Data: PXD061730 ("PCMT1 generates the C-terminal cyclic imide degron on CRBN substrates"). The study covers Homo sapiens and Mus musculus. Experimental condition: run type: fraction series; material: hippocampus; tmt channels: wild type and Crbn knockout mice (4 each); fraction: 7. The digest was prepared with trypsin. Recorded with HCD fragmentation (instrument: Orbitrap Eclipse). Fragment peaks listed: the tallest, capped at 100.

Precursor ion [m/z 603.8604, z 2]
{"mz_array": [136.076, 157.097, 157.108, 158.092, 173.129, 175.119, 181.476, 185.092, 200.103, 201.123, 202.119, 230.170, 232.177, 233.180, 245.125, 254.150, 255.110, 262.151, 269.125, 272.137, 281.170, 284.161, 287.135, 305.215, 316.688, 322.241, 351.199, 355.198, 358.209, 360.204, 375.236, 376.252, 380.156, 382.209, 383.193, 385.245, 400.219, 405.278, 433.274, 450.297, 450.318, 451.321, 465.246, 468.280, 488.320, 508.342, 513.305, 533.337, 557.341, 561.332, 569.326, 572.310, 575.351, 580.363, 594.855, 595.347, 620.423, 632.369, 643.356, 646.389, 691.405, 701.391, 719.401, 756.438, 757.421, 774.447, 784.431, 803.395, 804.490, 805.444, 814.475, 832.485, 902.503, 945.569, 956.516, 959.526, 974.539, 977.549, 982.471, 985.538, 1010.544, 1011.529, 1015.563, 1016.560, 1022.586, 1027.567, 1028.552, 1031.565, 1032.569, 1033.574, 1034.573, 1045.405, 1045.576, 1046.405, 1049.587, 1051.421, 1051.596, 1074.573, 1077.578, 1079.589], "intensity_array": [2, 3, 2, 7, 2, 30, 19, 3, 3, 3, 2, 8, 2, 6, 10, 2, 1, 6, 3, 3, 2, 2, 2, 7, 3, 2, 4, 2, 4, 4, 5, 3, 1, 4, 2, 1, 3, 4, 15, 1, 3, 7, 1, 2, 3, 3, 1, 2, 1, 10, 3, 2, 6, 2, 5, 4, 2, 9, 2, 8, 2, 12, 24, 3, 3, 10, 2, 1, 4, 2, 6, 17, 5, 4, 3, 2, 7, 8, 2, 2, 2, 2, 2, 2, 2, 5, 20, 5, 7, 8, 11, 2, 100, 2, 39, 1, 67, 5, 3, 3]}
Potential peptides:
1) (+304.21)-QQASIISR [0.99]
PTMs: a TMTpro tag on the N-terminus
Formula: C45[13C]7H92N14[15N]2O16
Monoisotopic mass: 1205.7053 Da
Error: +0.8 ppm
Share of listed intensity explained: 34%
Backbone bonds with an ion: 7 of 7
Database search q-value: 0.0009
Neutral mass: 1205.706 Da
Marked peaks: 175.119 = y1 +R, 262.151 = y2 +S, 375.236 = y3 +I, 488.320 = y4 +I, 575.351 = y5 +S, 646.389 = y6 +A, 774.447 = y7 +Q, 433.274 = b1 +(+304.21)-Q, 561.332 = b2 +Q, 632.369 = b3 +A, 719.401 = b4 +S, 832.485 = b5 +I, 945.569 = b6 +I, 157.108 = y1-H2O, 158.092 = y1-NH3, 245.125 = y2-NH3, 358.209 = y3-NH3, 557.341 = y5-H2O, 756.438 = y7-H2O, 757.421 = y7-NH3, 701.391 = b4-H2O, 814.475 = b5-H2O, 405.278 = a1, 533.337 = a2, 691.405 = a4, 804.490 = a5, 594.855 = precursor-H2O^2+, 595.347 = precursor-NH3^2+, 269.125 = int QAS-H2O, 287.135 = int QAS, 385.245 = int ASII, 400.219 = int QASI, 305.215 = tag ion